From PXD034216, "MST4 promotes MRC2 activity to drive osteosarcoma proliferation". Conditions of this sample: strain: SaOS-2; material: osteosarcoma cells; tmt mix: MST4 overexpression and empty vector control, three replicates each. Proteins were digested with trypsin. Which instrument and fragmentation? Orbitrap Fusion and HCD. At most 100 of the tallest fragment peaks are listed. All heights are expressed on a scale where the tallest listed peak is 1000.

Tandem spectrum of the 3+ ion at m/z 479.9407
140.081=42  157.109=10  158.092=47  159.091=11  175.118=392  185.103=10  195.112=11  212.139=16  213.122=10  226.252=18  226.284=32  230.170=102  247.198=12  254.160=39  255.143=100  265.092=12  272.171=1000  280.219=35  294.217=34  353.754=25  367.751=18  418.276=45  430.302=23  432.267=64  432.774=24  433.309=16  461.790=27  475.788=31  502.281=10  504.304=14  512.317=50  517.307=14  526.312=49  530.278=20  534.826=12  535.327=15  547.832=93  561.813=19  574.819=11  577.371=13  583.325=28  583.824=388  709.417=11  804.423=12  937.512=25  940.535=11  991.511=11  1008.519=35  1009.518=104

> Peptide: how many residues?
The peptide is 8 residues long.

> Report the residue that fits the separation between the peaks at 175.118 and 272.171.
The two peaks differ by 97.053; this matches proline (P), residue mass 97.053.

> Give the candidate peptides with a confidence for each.
[+229.1629]-K[+229.1629]FESTDPR (99%)

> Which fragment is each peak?
m/z 157.109: y1-H2O+
m/z 158.092: y1-NH3+
m/z 175.118: y1+
m/z 230.170: cleaved tag
m/z 254.160: y2-H2O+
m/z 255.143: y2-NH3+
m/z 272.171: y2+
m/z 294.217: b1++
m/z 367.751: b2++
m/z 475.788: b4++
m/z 517.307: b5-H2O++
m/z 526.312: b5++
m/z 574.819: b6-H2O++
m/z 583.824: b6++

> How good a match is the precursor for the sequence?
A theoretical m/z of 479.9416 puts the error at -1.8 ppm.